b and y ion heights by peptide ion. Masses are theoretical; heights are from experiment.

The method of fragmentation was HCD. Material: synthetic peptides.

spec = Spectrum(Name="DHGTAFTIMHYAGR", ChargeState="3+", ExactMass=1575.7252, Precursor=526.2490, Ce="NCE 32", peak_list=[(175.119, 9, "y1"), (232.140, 6, "y2"), (253.093, 11, "b2"), (302.154, 52, "y5 2+"), (303.178, 29, "y3"), (310.115, 7, "b3"), (365.661, 2, "b7 2+"), (367.674, 22, "y6 2+"), (411.162, 4, "b4"), (422.203, 1, "b8 2+"), (424.216, 8, "y7 2+"), (466.241, 92, "y4"), (474.740, 12, "y8 2+"), (482.199, 7, "b5"), (548.274, 16, "y9 2+"), (556.253, 2, "b10 2+"), (583.792, 13, "y10 2+"), (603.300, 100, "y5"), (629.268, 10, "b6"), (634.316, 8, "y11 2+"), (662.827, 38, "y12 2+"), (730.315, 15, "b7"), (734.340, 69, "y6"), (843.400, 7, "b8"), (847.424, 20, "y7"), (948.472, 20, "y8"), (974.440, 5, "b9"), (1095.540, 6, "y9"), (1166.578, 2, "y10")])

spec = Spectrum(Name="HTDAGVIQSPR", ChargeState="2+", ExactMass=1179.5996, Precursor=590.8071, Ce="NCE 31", peak_list=[(175.119, 4, "y1"), (239.114, 64, "b2"), (272.172, 5, "y2"), (354.141, 12, "b3"), (359.204, 6, "y3"), (425.178, 5, "b4"), (482.199, 5, "b5"), (487.262, 10, "y4"), (581.268, 9, "b6"), (600.346, 17, "y5"), (694.352, 3, "b7"), (699.415, 6, "y6"), (756.436, 28, "y7"), (827.473, 46, "y8"), (909.442, 3, "b9"), (942.500, 100, "y9"), (1006.495, 2, "b10"), (1043.548, 89, "y10")])

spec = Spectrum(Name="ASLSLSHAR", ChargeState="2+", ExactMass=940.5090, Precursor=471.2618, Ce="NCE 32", peak_list=[(159.076, 22, "b2"), (175.119, 10, "y1"), (235.627, 4, "y4 2+"), (246.156, 9, "y2"), (272.160, 3, "b3"), (292.169, 8, "y5 2+"), (335.685, 29, "y6 2+"), (359.193, 8, "b4"), (383.215, 21, "y3"), (392.227, 28, "y7 2+"), (435.743, 20, "y8 2+"), (470.247, 64, "y4"), (583.331, 40, "y5"), (670.363, 100, "y6"), (783.447, 20, "y7"), (870.479, 5, "y8")])

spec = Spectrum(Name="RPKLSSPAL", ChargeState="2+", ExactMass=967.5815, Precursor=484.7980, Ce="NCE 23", peak_list=[(132.102, 5, "y1"), (254.161, 7, "b2"), (300.192, 34, "y3"), (335.206, 1, "b6 2+"), (382.256, 2, "b3"), (383.732, 16, "b7 2+"), (387.224, 5, "y4"), (419.251, 100, "b8 2+"), (495.340, 5, "b4"), (582.372, 6, "b5"), (669.404, 37, "b6"), (715.435, 4, "y7"), (812.488, 3, "y8"), (837.494, 14, "b8")])

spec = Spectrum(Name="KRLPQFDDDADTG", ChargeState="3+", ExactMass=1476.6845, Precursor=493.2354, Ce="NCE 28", peak_list=[(177.087, 21, "y2"), (285.203, 1, "b2"), (385.737, 2, "b6 2+"), (398.287, 2, "b3"), (443.251, 5, "b7 2+"), (500.764, 7, "b8 2+"), (558.278, 34, "b9 2+"), (593.796, 26, "b10 2+"), (623.399, 4, "b5"), (651.310, 100, "b11 2+"), (701.833, 2, "b12 2+"), (770.467, 2, "b6"), (885.494, 2, "b7")])

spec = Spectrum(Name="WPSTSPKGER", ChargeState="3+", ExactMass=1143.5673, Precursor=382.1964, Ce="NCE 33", peak_list=[(175.119, 53, "y1"), (245.143, 2, "y4 2+"), (284.139, 1, "b2"), (293.669, 50, "y5 2+"), (304.162, 9, "y2"), (337.185, 22, "y6 2+"), (361.183, 46, "y3"), (387.709, 13, "y7 2+"), (431.225, 38, "y8 2+"), (479.751, 62, "y9 2+"), (489.278, 22, "y4"), (586.331, 100, "y5"), (673.363, 44, "y6"), (774.410, 45, "y7"), (784.399, 7, "b7"), (861.442, 59, "y8")])